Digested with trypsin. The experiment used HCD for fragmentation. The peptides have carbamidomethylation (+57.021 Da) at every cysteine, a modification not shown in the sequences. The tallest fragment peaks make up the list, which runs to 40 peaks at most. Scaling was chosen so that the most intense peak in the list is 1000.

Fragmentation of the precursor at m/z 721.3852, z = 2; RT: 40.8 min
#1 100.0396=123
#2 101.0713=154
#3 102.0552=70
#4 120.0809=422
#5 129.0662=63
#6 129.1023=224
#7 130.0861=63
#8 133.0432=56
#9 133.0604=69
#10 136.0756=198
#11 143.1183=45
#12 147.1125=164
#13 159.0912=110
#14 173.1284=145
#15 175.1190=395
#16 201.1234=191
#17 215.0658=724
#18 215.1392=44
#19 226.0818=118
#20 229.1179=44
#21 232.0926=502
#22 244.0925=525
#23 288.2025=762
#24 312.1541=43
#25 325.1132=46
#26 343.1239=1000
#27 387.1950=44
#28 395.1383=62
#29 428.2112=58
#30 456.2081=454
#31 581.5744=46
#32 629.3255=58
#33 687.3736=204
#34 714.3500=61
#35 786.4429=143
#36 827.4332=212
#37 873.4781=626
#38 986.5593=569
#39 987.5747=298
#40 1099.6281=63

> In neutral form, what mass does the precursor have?
(m/z − 1.00728) × 2 = 1440.756 Da.

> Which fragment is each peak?
175.1190  y1 +R
288.2025  y2 +L
687.3736  y6
786.4429  y7 +V
873.4781  y8 +S
986.5593  y9 +L
100.0396  b1 +[Acetyl]-G
215.0658  b2 +D
343.1239  b3 +Q
456.2081  b4 +I
325.1132  b3-H2O
428.2112  a4
173.1284  internal LS-CO
201.1234  internal LS
229.1179  internal ID
244.0925  internal DQ
101.0713  imm Q

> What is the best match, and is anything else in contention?
[Acetyl]-GDQILSVNGIDLR
Reliability: confident, 99%
Could also be: none in contention

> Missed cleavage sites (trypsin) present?
There are none.

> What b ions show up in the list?
b1, b2, b3 and b4.

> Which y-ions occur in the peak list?
y1, y2, y6, y7, y8 and y9.

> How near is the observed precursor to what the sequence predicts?
A theoretical m/z of 721.3859 puts the error at -1.0 ppm.